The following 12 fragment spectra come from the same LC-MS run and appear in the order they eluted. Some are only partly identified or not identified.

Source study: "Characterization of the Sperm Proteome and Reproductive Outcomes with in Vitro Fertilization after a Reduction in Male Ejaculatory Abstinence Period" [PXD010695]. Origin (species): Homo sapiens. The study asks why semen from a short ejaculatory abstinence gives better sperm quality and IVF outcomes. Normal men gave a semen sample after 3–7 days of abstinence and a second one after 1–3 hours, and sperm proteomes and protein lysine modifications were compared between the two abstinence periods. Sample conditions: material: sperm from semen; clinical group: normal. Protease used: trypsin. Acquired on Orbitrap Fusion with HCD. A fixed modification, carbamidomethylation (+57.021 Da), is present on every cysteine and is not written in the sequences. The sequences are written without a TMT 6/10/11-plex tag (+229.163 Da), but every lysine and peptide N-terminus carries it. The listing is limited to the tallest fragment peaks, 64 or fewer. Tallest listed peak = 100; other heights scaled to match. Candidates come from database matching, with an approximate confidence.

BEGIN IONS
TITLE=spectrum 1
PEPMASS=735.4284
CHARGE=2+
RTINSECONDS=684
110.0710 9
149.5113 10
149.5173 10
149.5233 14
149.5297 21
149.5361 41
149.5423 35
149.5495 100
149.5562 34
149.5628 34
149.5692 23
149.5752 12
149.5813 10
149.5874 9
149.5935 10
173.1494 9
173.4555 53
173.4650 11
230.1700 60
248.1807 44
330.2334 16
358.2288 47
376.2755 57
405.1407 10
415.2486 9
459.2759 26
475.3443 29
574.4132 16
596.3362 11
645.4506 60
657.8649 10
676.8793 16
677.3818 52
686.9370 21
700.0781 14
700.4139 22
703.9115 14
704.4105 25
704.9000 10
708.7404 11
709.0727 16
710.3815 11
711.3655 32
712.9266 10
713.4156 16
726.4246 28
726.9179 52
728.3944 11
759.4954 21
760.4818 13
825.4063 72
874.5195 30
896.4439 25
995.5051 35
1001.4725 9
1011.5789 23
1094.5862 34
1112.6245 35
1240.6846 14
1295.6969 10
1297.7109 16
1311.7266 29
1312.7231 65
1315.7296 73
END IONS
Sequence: QTHNN[+0.9840]AVVK
Estimated confidence: 80%
Other candidates: QTHN[+0.9840]NAVVK, 15%
Positional isomers that this scan does not fully resolve.
Peak identities (top candidate):
110.0710 → Imm-H
230.1700 → tag ion
330.2334 → a1
358.2288 → b1
376.2755 → y1
459.2759 → b2
475.3443 → y2
574.4132 → y3
596.3362 → b3
645.4506 → y4
710.3815 → b4
726.4246 → p-18(2+)
726.9179 → p-17(2+)
760.4818 → y5
825.4063 → b5
874.5195 → y6
896.4439 → b6
995.5051 → b7
1011.5789 → y7
1094.5862 → b8
1112.6245 → y8

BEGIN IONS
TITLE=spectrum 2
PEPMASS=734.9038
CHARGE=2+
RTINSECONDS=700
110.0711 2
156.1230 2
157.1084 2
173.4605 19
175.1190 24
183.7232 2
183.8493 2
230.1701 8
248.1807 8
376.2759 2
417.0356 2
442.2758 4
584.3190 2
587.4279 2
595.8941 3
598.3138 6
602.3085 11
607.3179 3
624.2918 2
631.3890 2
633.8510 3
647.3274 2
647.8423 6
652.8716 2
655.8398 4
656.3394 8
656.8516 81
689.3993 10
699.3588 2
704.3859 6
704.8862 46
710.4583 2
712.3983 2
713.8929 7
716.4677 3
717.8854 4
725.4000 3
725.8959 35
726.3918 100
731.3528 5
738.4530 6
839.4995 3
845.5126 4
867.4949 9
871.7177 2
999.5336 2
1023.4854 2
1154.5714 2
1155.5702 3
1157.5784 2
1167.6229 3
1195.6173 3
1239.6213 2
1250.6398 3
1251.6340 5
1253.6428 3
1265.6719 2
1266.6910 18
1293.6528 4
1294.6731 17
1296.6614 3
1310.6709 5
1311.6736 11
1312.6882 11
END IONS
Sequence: KEECPAVR with a sodium ion in place of a proton (+21.982 Da) (unlocalised)
Estimated confidence: 90%
Peak identities:
157.1084 → y1-18
175.1190 → y1
230.1701 → tag ion
442.2758 → y4
587.4279 → b1
598.3138 → b6(2+)
602.3085 → y5
647.8423 → b7(2+)
710.4583 → a2
725.8959 → p-18(2+)
726.3918 → p-17(2+)
731.3528 → y6
738.4530 → b2
839.4995 → a3
867.4949 → b3
1167.6229 → a6
1195.6173 → b6
1266.6910 → a7
1294.6731 → b7

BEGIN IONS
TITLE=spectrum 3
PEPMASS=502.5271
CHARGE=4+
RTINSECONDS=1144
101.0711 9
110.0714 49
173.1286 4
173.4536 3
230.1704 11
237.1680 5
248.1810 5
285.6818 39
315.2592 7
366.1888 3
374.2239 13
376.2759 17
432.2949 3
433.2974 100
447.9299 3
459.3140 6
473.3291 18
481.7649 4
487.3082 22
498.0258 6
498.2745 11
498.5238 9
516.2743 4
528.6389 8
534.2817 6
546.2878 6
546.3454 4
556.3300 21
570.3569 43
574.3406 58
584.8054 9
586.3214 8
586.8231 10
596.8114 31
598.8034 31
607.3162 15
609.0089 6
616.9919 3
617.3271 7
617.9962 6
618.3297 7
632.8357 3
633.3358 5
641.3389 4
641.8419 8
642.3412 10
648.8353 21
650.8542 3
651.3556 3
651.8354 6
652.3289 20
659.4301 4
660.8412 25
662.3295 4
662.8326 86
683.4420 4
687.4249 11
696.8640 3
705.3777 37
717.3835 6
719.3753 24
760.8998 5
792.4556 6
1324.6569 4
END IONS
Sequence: GSISIQTEEQIHGK and a sodium ion in place of a proton (+21.982 Da), position not fixed by the fragments
Estimated confidence: 90%
Peak identities:
101.0711 → Imm-Q
110.0714 → Imm-H
230.1704 → tag ion
285.6818 → y3(2+)
374.2239 → b2
376.2759 → y1
433.2974 → y2
459.3140 → a3
487.3082 → b3
498.0258 → p-18(4+)
498.2745 → p-17(4+)
498.5238 → p-17(4+) iso1
546.2878 → y7(2+)
546.3454 → a4
556.3300 → b4-18
570.3569 → y3
574.3406 → b4
596.8114 → y8(2+)
651.8354 → y9-18(2+)
652.3289 → y9-17(2+)
659.4301 → a5
660.8412 → y9(2+)
683.4420 → y4
687.4249 → b5
717.3835 → y10(2+)
760.8998 → y11(2+)
1324.6569 → b10

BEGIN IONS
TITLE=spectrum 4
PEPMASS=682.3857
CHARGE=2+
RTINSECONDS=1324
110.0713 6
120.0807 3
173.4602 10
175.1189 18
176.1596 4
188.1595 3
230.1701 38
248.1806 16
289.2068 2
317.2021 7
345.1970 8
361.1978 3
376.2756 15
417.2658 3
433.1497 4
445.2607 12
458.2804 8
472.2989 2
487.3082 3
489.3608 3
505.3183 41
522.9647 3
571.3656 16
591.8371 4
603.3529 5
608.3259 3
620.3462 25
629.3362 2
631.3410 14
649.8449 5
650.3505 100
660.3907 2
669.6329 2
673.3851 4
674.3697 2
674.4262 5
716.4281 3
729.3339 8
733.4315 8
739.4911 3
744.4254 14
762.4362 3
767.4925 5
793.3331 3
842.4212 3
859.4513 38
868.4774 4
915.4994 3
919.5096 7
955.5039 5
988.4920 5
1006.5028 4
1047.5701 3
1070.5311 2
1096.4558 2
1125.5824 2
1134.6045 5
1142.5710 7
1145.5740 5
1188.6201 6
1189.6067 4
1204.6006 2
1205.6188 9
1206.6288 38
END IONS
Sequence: SQWLN[+0.9840]EK
Estimated confidence: 99%
Peak identities:
230.1701 → tag ion
289.2068 → a1
317.2021 → b1
376.2756 → y1
417.2658 → a2
445.2607 → b2
487.3082 → y2-18
505.3183 → y2
620.3462 → y3
631.3410 → b3
673.3851 → p-18(2+)
716.4281 → a4
733.4315 → y4
744.4254 → b4
842.4212 → b5-17
859.4513 → b5
919.5096 → y5
988.4920 → b6
1047.5701 → y6

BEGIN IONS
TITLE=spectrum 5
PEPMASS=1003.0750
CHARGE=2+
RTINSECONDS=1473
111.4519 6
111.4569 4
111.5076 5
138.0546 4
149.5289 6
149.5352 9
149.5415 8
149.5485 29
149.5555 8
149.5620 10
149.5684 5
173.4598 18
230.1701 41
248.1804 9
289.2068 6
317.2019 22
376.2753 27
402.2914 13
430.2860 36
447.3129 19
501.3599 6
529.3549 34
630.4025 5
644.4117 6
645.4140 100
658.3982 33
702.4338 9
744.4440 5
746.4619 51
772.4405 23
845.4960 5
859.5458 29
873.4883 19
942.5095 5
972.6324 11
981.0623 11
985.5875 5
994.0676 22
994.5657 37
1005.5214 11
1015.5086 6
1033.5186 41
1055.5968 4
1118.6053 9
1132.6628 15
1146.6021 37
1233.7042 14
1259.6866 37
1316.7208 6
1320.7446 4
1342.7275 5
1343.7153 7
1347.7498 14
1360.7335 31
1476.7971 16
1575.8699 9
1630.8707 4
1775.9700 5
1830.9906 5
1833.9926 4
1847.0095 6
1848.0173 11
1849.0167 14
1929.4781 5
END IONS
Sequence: SIVENTCIITPTAK
Estimated confidence: 99%
Peak identities:
230.1701 → tag ion
289.2068 → a1
317.2019 → b1
376.2753 → y1
402.2914 → a2
430.2860 → b2
447.3129 → y2
501.3599 → a3
529.3549 → b3
630.4025 → a4
645.4140 → y4
658.3982 → b4
744.4440 → a5
746.4619 → y5
772.4405 → b5
845.4960 → a6
859.5458 → y6
873.4883 → b6
972.6324 → y7
994.0676 → p-18(2+)
994.5657 → p-17(2+)
1005.5214 → a7
1015.5086 → b7-18
1033.5186 → b7
1118.6053 → a8
1132.6628 → y8
1146.6021 → b8
1233.7042 → y9
1259.6866 → b9
1342.7275 → b10-18
1343.7153 → b10-17
1347.7498 → y10
1360.7335 → b10
1476.7971 → y11
1575.8699 → y12

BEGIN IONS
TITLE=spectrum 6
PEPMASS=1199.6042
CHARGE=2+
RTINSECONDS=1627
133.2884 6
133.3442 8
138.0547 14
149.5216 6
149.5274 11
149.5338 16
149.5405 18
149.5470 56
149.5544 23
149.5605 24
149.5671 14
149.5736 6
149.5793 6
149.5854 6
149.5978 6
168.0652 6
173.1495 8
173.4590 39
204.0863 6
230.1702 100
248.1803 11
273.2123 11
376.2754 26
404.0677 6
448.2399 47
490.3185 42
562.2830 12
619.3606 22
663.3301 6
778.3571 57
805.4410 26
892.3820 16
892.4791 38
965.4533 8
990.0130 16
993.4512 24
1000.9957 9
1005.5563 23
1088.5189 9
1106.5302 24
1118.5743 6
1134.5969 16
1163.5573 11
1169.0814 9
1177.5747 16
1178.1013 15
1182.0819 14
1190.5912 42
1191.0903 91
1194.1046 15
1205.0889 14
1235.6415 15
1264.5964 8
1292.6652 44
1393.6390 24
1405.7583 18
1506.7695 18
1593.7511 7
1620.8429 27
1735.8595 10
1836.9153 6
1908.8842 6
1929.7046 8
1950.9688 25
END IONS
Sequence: W[+31.9898]NTDNTLGTEISWENK
Estimated confidence: 90%
Peak identities:
230.1702 → tag ion
376.2754 → y1
448.2399 → b1
490.3185 → y2
562.2830 → b2
619.3606 → y3
663.3301 → b3
778.3571 → b4
805.4410 → y4
892.4791 → y5
965.4533 → a6
993.4512 → b6
1005.5563 → y6
1088.5189 → b7-18
1106.5302 → b7
1134.5969 → y7
1163.5573 → b8
1190.5912 → p-18(2+)
1191.0903 → p-17(2+)
1235.6415 → y8
1264.5964 → b9
1292.6652 → y9
1393.6390 → b10
1405.7583 → y10
1593.7511 → b12
1620.8429 → y12
1735.8595 → y13
1836.9153 → y14
1908.8842 → b14
1950.9688 → y15

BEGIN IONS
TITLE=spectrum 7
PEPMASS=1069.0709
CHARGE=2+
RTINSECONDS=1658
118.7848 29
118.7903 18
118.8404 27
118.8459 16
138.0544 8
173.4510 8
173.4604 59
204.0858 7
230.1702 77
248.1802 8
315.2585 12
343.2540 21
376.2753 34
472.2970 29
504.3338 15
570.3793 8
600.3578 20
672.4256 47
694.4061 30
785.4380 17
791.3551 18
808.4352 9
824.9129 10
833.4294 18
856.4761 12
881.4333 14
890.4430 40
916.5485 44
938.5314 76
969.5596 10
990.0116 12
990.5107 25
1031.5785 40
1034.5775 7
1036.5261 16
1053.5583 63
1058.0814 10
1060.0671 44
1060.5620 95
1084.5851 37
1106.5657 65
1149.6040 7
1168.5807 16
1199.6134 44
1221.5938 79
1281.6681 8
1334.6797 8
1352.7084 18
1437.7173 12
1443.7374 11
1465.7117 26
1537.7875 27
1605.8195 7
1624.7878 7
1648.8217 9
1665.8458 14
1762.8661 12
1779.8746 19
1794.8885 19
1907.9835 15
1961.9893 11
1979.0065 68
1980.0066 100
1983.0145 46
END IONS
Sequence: LEQGQAIDDLMPAQK, carrying a sodium ion in place of a proton (+21.982 Da) at an undetermined site
Estimated confidence: 90%
Peak identities:
230.1702 → tag ion
315.2585 → a1
343.2540 → b1
376.2753 → y1
472.2970 → b2
504.3338 → y2
600.3578 → b3
672.4256 → y4
785.4380 → b5
824.9129 → y13-17(2+)
833.4294 → y13(2+)
856.4761 → b6
916.5485 → y6
969.5596 → b7
1031.5785 → y7
1060.0671 → p-18(2+)
1060.5620 → p-17(2+)
1106.5657 → b8
1168.5807 → y8
1221.5938 → b9
1281.6681 → y9
1334.6797 → b10
1352.7084 → y10
1437.7173 → a11
1465.7117 → b11
1537.7875 → y12
1648.8217 → y13-17
1665.8458 → y13
1794.8885 → y14

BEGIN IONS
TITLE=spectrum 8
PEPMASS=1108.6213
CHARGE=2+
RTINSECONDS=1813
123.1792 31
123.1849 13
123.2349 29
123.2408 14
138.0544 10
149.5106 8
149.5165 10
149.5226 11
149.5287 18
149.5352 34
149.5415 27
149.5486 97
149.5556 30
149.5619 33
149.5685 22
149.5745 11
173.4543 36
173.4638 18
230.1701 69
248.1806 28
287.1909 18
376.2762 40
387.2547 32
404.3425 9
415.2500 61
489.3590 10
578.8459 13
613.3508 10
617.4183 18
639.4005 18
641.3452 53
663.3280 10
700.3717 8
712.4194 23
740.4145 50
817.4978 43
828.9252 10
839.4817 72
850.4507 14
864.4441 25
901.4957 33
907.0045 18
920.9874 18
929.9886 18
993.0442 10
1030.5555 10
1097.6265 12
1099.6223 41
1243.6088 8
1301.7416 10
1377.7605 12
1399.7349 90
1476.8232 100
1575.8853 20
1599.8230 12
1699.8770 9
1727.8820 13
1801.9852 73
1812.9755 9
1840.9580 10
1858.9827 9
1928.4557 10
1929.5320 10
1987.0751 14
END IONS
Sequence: GQPEVPAQLLDAEGAIK with a sodium ion in place of a proton (+21.982 Da) (unlocalised)
Estimated confidence: 90%
Peak identities:
230.1701 → tag ion
287.1909 → b1
376.2762 → y1
387.2547 → a2
415.2500 → b2
489.3590 → y2
613.3508 → a4
617.4183 → y4
641.3452 → b4
712.4194 → a5
740.4145 → b5
817.4978 → y6
901.4957 → y15(2+)
1099.6223 → p-18(2+)
1399.7349 → b11
1476.8232 → y12
1575.8853 → y13
1599.8230 → b13
1699.8770 → a15
1727.8820 → b15
1801.9852 → y15
1812.9755 → a16
1840.9580 → b16

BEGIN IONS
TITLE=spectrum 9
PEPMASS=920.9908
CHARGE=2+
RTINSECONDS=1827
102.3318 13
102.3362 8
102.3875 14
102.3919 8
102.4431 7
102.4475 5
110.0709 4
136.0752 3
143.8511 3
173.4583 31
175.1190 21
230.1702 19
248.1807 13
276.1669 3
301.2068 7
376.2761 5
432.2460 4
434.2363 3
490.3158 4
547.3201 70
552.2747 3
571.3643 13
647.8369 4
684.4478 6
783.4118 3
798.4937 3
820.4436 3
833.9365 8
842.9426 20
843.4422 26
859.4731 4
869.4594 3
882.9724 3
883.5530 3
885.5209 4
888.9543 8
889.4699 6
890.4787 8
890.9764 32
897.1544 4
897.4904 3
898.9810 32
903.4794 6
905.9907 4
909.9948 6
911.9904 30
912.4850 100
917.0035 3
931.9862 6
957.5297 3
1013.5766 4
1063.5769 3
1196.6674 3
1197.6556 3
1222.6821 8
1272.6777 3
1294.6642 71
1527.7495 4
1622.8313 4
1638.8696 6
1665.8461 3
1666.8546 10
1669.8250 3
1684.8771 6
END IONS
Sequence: AMGAAQVVVTDLSATR with a sodium ion in place of a proton (+21.982 Da); the site is not settled
Estimated confidence: 40%
Other candidates: other, 60%
Peak identities:
175.1190 → y1
230.1702 → tag ion
276.1669 → y2
301.2068 → b1
432.2460 → b2
434.2363 → y4
547.3201 → y5
911.9904 → p-18(2+)
912.4850 → p-17(2+)
1294.6642 → b11
1638.8696 → a15
1666.8546 → b15

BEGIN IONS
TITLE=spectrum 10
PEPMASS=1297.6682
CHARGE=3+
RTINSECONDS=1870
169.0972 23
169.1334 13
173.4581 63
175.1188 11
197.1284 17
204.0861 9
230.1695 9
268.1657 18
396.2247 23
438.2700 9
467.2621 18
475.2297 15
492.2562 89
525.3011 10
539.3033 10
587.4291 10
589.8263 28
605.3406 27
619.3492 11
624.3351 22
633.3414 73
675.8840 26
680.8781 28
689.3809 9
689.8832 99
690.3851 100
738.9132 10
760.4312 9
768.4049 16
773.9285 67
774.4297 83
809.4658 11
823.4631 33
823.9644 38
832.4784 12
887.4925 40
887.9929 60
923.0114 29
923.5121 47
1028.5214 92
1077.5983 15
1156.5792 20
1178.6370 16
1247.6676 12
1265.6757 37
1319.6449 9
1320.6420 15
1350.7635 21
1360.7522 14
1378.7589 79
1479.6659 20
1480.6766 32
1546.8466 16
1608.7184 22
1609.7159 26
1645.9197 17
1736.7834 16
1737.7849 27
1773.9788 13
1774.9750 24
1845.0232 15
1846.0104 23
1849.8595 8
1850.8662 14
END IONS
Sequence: KCCGLTSLPAVQAPVIQECYQPYYLPGYR selected as M+1
Estimated confidence: 99%
Peak identities:
169.0972 → int(PA)
169.1334 → int(PV-28)
175.1188 → y1
197.1284 → int(PV)
230.1695 → tag ion
268.1657 → int(PAV)
396.2247 → int(PAVQ)
438.2700 → int(PVIQ)
467.2621 → int(PAVQA)
475.2297 → y4-17
492.2562 → y4
539.3033 → b5(2+)
587.4291 → b1
589.8263 → b6(2+)
605.3406 → y5
624.3351 → b7-18(2+)
633.3414 → b7(2+)
680.8781 → b8-18(2+)
689.8832 → b8(2+)
690.3851 → b8(2+) iso1
768.4049 → y6
773.9285 → b10(2+)
774.4297 → b10(2+) iso1
823.4631 → b11(2+)
823.9644 → b11(2+) iso1
887.4925 → b12(2+)
887.9929 → b12(2+) iso1
923.0114 → b13(2+)
923.5121 → b13(2+) iso1
1028.5214 → y8
1077.5983 → b5
1156.5792 → y9
1178.6370 → b6
1247.6676 → b7-18
1265.6757 → b7
1319.6449 → y10
1320.6420 → y10 iso1
1350.7635 → a8
1360.7522 → b8-18
1378.7589 → b8
1479.6659 → y11
1480.6766 → y11 iso1
1546.8466 → b10
1608.7184 → y12
1609.7159 → y12 iso1
1645.9197 → b11
1736.7834 → y13
1737.7849 → y13 iso1
1773.9788 → b12
1774.9750 → b12 iso1
1845.0232 → b13
1849.8595 → y14
1850.8662 → y14 iso1

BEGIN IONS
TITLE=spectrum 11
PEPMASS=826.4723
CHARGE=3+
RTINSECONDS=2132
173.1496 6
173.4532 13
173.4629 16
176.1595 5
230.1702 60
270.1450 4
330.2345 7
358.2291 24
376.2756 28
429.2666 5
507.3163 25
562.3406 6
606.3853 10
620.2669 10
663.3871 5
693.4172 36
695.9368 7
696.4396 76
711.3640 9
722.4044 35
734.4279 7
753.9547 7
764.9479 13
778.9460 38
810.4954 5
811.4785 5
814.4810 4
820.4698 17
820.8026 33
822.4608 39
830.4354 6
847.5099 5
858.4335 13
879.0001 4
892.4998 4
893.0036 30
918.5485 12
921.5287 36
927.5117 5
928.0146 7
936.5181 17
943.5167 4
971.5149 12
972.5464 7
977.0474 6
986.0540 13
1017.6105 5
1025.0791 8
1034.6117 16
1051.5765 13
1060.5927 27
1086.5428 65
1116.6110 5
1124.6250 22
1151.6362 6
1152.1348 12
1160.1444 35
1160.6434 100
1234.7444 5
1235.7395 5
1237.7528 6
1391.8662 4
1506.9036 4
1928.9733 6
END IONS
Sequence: QANGQ[-17.0265]FIDKLVESVMK
Estimated confidence: 45%
Other candidates: QAN[-17.0265]GQFIDKLVESVMK, 30%; other, 25%
Positional isomers that this scan does not fully resolve.
Peak identities (top candidate):
230.1702 → tag ion
330.2345 → a1
358.2291 → b1
376.2756 → y1
429.2666 → b2
507.3163 → y2
606.3853 → y3
693.4172 → y4
696.4396 → y8(2+)
711.3640 → b5
722.4044 → b9(2+)
753.9547 → y9(2+)
778.9460 → b10(2+)
810.4954 → y10(2+)
820.4698 → p-18(3+)
820.8026 → p-17(3+)
822.4608 → y5
830.4354 → a6
858.4335 → b6
893.0036 → b12(2+)
921.5287 → y6
927.5117 → b13-18(2+)
928.0146 → b13-18(2+) iso1
936.5181 → b13(2+)
943.5167 → a7
971.5149 → b7
977.0474 → b14-18(2+)
986.0540 → b14(2+)
1025.0791 → y14(2+)
1034.6117 → y7
1051.5765 → b15(2+)
1060.5927 → y15(2+)
1086.5428 → b8
1391.8662 → y8
1506.9036 → y9

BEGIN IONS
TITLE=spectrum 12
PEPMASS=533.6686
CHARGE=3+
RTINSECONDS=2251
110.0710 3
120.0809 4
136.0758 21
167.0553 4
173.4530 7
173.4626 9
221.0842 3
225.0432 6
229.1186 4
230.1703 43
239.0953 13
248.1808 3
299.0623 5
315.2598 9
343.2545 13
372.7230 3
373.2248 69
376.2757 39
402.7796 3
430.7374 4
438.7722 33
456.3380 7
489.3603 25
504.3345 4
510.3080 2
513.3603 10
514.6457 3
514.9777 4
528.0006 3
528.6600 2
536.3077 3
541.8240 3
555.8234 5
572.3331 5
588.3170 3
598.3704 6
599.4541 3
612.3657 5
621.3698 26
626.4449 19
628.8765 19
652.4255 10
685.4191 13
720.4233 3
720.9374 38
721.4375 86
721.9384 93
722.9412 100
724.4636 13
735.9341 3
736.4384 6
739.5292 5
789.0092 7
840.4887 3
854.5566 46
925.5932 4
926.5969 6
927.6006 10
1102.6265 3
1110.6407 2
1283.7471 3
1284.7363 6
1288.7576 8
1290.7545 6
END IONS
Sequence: no peptide assigned